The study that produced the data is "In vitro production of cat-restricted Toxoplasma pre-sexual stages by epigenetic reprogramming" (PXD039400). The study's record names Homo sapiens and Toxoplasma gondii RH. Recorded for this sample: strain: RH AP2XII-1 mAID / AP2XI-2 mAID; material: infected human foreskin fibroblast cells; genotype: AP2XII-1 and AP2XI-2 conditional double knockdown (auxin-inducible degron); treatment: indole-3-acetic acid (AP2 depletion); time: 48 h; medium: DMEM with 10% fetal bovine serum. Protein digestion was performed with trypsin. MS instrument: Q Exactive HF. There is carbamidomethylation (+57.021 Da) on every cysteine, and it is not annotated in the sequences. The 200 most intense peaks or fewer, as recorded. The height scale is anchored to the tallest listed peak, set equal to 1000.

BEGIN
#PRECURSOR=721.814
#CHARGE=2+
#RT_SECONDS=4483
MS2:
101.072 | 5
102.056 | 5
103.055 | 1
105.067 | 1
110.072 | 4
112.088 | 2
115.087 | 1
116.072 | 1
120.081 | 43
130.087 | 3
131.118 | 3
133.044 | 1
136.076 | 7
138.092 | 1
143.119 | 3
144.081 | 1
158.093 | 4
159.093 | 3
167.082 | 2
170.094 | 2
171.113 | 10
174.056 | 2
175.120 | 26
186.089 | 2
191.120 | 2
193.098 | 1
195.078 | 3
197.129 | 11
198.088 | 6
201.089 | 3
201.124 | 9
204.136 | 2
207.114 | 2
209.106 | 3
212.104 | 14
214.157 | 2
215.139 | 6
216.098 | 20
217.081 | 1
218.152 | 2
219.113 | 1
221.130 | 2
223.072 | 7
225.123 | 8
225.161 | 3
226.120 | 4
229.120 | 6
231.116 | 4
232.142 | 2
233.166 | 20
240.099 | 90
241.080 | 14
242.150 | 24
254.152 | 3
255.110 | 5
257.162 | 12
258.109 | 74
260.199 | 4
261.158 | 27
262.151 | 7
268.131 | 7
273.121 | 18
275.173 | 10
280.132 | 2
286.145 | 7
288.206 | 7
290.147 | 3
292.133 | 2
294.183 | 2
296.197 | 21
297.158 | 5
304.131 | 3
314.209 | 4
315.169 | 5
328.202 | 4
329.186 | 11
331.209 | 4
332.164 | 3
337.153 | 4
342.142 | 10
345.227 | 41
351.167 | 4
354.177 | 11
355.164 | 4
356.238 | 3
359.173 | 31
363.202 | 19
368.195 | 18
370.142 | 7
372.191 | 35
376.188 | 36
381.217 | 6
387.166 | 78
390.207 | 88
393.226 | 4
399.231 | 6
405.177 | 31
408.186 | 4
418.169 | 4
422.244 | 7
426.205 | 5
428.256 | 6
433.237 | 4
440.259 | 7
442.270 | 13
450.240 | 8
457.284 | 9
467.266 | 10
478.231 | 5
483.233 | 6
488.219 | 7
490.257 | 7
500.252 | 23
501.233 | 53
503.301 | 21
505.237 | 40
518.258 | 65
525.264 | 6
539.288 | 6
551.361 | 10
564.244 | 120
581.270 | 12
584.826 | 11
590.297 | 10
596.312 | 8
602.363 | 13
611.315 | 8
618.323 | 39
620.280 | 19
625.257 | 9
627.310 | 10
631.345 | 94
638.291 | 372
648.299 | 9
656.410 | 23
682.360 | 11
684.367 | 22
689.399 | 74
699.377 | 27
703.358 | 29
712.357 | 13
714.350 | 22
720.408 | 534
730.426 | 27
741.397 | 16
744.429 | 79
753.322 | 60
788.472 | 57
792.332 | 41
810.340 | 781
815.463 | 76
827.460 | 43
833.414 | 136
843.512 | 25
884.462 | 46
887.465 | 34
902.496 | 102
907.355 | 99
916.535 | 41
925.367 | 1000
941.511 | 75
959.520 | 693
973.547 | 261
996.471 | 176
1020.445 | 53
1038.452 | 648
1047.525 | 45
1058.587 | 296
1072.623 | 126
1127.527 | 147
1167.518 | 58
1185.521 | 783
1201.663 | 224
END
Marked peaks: 175.120 [y1], 262.151 [y2], 363.202 [y3], 581.270 [y4], 638.291 [y5], 753.322 [y6], 810.340 [y7], 925.367 [y8], 1038.452 [y9], 1185.521 [y10], 258.109 [b2], 405.177 [b3], 518.258 [b4], 158.093 [y1-NH3], 564.244 [y4-NH3], 620.280 [y5-H2O], 792.332 [y7-H2O], 907.355 [y8-H2O], 1020.445 [y9-H2O], 1167.518 [y10-H2O], 240.099 [b2-H2O], 241.080 [b2-NH3], 387.166 [b3-H2O], 500.252 [b4-H2O], 501.233 [b4-NH3], 102.056 [a1], 201.124 [int(LD-CO)], 229.120 [int(LD)], 376.188 [int(FLD)], 101.072 [imm Q], 112.088 [imm R-NH3], 120.081 [imm F], 159.093 [imm W]
Hits:
  EQFLDGDGW[Dioxidation]TSR (prob. 90%)
Modifications: dioxidation on W9 | Calculated mass: 1441.6110 Da | Share of listed intensity explained: 51% | Bond coverage: 10 of 11 | Source protein: Calreticulin (CALR, P27797) | Residues: 25-36 | Organism: Homo sapiens | Precursor neutral mass: 1441.613 Da | Stretches of unproven order: E1-Q2